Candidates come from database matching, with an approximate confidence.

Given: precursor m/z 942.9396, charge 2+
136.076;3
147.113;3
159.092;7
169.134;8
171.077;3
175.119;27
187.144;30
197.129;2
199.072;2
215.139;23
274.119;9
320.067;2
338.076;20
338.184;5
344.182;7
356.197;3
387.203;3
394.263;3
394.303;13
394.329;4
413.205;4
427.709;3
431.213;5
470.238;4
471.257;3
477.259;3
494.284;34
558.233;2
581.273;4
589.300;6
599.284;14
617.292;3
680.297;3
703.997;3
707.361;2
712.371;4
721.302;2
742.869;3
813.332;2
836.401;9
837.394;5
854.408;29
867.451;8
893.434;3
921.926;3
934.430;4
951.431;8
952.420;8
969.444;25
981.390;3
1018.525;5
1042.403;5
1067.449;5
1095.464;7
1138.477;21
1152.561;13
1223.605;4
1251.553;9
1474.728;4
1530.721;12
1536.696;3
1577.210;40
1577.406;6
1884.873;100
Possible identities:
1. TLESWIADDTSGDYRR (confidence 99%)
Error: -0.2 ppm
Intensity explained: 66%
Bond coverage: 8 of 15
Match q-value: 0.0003
From protein: Annexin (G4VI63)
Residues: 464-479
Order taken from the database: T1-L2, I6-D8, T10-D13, Y14-R15
Marked peaks: 175.119 = y1 +R | 494.284 = y3 +YR | 854.408 = y7 | 969.444 = y8 +D | 215.139 = b2 +TL | 344.182 = b3 +E | 431.213 = b4 +S | 617.292 = b5 +W | 477.259 = y3-NH3 | 836.401 = y7-H2O | 837.394 = y7-NH3 | 951.431 = y8-H2O | 952.420 = y8-NH3 | 1067.449 = y9-NH3 | 1138.477 = y10-NH3 | 1251.553 = y11-NH3 | 197.129 = b2-H2O | 413.205 = b4-H2O | 599.284 = b5-H2O | 712.371 = b6-H2O | 187.144 = a2 | 589.300 = a5 | 934.430 = prec-NH3^2 | 1884.873 = prec | 274.119 = internal SW | 387.203 = internal SWI | 136.076 = immonium Y | 159.092 = immonium W

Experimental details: Sample: Schistosoma mansoni. Proteins were subjected to digestion with trypsin.